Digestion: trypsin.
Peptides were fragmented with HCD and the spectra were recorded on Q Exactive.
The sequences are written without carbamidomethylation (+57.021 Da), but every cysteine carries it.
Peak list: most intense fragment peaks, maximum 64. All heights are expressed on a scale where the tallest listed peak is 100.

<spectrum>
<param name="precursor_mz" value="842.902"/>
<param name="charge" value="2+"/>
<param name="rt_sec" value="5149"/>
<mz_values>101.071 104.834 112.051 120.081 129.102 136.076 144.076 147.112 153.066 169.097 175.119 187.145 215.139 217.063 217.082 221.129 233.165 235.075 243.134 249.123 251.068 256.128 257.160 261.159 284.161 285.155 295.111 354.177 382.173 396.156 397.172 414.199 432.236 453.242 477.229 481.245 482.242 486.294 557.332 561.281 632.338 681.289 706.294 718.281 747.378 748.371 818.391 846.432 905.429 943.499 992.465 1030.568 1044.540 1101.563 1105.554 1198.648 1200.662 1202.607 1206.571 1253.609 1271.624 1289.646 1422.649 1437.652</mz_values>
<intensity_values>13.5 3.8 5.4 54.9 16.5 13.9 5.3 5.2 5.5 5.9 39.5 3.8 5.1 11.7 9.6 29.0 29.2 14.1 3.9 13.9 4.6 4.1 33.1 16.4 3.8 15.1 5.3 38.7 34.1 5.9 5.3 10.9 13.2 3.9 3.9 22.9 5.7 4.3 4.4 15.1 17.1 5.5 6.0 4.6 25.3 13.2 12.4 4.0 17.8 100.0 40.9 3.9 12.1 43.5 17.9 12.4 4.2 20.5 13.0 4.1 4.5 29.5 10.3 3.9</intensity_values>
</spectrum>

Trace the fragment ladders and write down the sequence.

The precursor sits at m/z 842.902 with charge 2+, so the neutral mass is 1683.789 Da.

With water plus a proton (19.018) as the starting point, the y ladder from the C-terminus reads:
y1 175.119: +156.101 = R
y3 432.236: +257.117 = maybe A + W, or E + Q; order not shown
y4 561.281: +129.045 = E
y(n) 747.378: +186.097 = maybe W, or S + V; order not shown
y(n) 846.432: +99.054 = V
y(n) 943.499: +97.067 = P
y(n) 1044.540: +101.041 = T
y(n) 1101.563: +57.023 = G
y(n) 1202.607: +101.044 = T
y(n) 1289.646: +87.039 = S
Last y ion to MH+: 395.15 = a gap of unknown composition

Series: b; read from: N-terminus; start: a proton (1.007):
b2 249.123: +248.116 = maybe F + T; order not shown
b3 396.156: +147.033 = M(+15.99)

The steps fix (248.116 Da)M(+15.99)STGTPV(186.097 Da)E(257.117 Da)R, where a mass stands for residues that they leave open.

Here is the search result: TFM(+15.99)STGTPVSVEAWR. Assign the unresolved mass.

Gap 248.116 -> TF (248.116)
Gap 186.097 -> SV (186.100)
Gap 257.117 -> AW (257.116)
The whole peptide comes to 1683.793 Da, against 1683.789 measured.

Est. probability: 99%
Fragment matches: 120.081 (immonium F), 175.119 (y1), 217.063 (int(M(+15.99)S-H2O)), 221.129 (a2), 235.075 (int(M(+15.99)S)), 249.123 (b2), 256.128 (int(GTP)), 284.161 (int(PVS)), 295.111 (int(FM(+15.99))), 396.156 (b3), 432.236 (y3), 561.281 (y4), 747.378 (y6), 846.432 (y7), 943.499 (y8), 1044.540 (y9), 1101.563 (y10), 1202.607 (y11), 1271.624 (y12-H2O), 1289.646 (y12)